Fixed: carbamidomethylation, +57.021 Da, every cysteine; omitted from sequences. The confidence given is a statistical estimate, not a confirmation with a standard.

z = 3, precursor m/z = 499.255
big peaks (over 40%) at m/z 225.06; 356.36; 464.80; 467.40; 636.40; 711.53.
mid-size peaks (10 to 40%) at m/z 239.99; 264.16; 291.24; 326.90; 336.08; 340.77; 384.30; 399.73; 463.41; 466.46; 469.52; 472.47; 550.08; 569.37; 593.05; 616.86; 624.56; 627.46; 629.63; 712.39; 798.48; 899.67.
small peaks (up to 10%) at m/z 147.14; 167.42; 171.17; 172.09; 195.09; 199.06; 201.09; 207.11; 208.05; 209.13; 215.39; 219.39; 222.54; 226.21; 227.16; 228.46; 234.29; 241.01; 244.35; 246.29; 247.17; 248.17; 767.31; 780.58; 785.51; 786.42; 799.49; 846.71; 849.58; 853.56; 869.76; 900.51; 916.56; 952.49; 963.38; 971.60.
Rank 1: SHSTLATSPSHVGSK - 0.99
Modified residues: none
Share of listed intensity explained: 52%
Bond coverage: 8 of 14
Protein's organism: Mus musculus
Order not shown by the fragments: S1-H2, T4-A6, P9-V12
Fragment matches:
147.14: y1
234.29: y2
291.24: y3
711.53: y7
356.36: y7++
798.48: y8
399.73: y8++
899.67: y9
593.05: y12++
636.40: y13++
225.06: b2
785.51: b8
627.46: y13-H2O++
340.77: b7-H2O++
384.30: b8-H2O++
569.37: a6
712.39: y7 iso1
799.49: y8 iso1
900.51: y9 iso1

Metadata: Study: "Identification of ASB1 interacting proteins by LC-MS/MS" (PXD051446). The material is from Mus musculus. Experimental condition: material: testis; treatment: anti-ASB1 immunoprecipitation; extract: immunoprecipitate, in-gel tryptic digest. Digested with trypsin. For these measurements the instrument was LTQ Orbitrap Velos. Fragments were measured at unit resolution, so match them within 0.5 m/z.